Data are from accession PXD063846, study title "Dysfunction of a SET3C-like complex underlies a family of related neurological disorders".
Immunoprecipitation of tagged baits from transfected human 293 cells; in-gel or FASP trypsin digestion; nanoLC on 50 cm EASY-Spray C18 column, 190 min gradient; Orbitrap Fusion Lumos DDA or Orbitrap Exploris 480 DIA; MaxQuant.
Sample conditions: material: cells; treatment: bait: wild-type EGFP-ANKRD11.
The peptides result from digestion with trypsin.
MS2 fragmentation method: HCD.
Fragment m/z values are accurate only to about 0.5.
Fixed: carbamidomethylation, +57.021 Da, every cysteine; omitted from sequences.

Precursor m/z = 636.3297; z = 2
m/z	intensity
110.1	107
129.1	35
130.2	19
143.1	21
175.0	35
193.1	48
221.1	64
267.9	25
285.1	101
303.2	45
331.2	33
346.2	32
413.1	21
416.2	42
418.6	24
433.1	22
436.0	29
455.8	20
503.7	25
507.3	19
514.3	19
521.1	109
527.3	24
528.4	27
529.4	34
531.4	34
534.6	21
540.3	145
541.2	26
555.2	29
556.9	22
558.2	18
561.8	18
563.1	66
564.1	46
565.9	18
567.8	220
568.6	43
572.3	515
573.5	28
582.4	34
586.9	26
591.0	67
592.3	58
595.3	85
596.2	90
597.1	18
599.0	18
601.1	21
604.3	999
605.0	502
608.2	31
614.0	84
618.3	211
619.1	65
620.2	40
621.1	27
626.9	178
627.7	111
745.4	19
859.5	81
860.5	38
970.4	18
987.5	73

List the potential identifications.
HM(+15.99)QNSEIIRK
Match confidence: high

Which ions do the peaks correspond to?
y1-H2O 129.1; b2 285.1; y2 303.2; b3 413.1; y3 416.2; y4 529.4; y9^2 567.8; b5-H2O 596.2; y7 859.5; y7+i 860.5; y8 987.5

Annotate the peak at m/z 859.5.
m/z 859.5 represents y7, namely the last 7 residues (NSEIIRK), charge 1+.

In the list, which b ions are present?
b2 and b3.

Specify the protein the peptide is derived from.
Cohesin subunit SA-2 (Stag2, O35638), residues 138 to 147.